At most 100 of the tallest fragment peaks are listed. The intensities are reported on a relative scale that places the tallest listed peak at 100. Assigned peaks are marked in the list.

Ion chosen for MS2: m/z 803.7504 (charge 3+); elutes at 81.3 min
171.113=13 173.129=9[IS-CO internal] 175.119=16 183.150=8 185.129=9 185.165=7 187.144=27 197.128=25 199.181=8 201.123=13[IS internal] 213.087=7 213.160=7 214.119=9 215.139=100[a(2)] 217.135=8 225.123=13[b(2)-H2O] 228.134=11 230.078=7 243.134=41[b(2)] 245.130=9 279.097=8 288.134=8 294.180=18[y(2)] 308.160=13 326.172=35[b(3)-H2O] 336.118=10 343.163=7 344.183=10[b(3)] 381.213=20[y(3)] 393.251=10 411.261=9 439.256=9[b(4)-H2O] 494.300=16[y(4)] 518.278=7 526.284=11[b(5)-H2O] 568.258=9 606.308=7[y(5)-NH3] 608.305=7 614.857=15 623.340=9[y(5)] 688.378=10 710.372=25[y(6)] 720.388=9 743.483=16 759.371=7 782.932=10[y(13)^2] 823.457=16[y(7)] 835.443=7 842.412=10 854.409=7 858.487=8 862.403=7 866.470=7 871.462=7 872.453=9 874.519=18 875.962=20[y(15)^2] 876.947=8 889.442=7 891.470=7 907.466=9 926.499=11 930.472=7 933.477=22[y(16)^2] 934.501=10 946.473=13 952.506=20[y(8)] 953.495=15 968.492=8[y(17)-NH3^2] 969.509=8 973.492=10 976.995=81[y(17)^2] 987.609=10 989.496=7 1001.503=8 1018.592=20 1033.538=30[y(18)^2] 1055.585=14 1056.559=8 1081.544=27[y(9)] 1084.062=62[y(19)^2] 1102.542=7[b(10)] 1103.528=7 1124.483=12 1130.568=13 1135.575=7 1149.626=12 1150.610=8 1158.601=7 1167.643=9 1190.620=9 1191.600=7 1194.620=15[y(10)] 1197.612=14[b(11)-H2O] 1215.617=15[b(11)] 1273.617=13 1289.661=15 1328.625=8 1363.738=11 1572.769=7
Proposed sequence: EITISDADRTLIEELSELSFK (0.99)
Modifications: none
Chemical formula: C105H173N25O39
Precursor mass error: -1.2 ppm
Share of listed intensity explained: 49%
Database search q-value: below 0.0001
Order not shown by the fragments: E1-I2, A7-D8, R9-T10, F20-K21

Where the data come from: The sample derives from Maribacter sp. MAR_2009_72. Conditions of this sample: strain: MAR_2009_72 (DSM 29384); material: cells; medium: HaHa_100V with 0.3 g/L casamino acids; treatment: galactose; dose: 2 g/L; time: harvest at OD600 0.25. Cleavage enzyme: trypsin. Mass spectrometer: Q Exactive HF. Fragmentation method: HCD.